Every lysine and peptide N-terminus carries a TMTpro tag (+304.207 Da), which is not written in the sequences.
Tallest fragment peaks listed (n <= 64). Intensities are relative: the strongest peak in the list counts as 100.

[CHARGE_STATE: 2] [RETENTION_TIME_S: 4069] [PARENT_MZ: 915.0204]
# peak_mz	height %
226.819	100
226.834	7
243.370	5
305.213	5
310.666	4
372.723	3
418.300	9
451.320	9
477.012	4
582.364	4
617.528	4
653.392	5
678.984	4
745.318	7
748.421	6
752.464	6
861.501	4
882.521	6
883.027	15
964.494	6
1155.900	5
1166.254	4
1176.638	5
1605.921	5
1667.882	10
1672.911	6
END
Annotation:
451.32  y1 +K
582.36  y2 +M
653.39  y3 +A
752.46  y4 +V
418.30  b1 +L
748.42  b4 +SQD
964.49  b6 +SE
1176.64  b8 +IV
305.21  whole tag
Suggested sequence: LSQDSEIVAMK
Probability: 99%
Alternative assignments: none found
Modifications: only the fixed ones | Calculated monoisotopic mass: 1828.0261 Da | Error: +0.1 ppm | Intensity explained: 22% | Protein: Predicted permease YjgP/YjgQ family (Bd2471, Q6MKD0) | Species: Bdellovibrio bacteriovorus | Observed mass: 1828.026 Da | Residues the ladder does not order: S2-D4, S5-E6

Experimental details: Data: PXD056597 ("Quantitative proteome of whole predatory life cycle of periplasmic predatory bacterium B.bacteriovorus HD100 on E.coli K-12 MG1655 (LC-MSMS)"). Organism of origin: Bdellovibrio bacteriovorus HD100. Conditions of this sample: strain: HD100 and K-12 MG1655; material: cell pellet; genotype: wild type; medium: Ca/HEPES buffer. The digestion used trypsin. For these measurements the instrument was Orbitrap Fusion Lumos.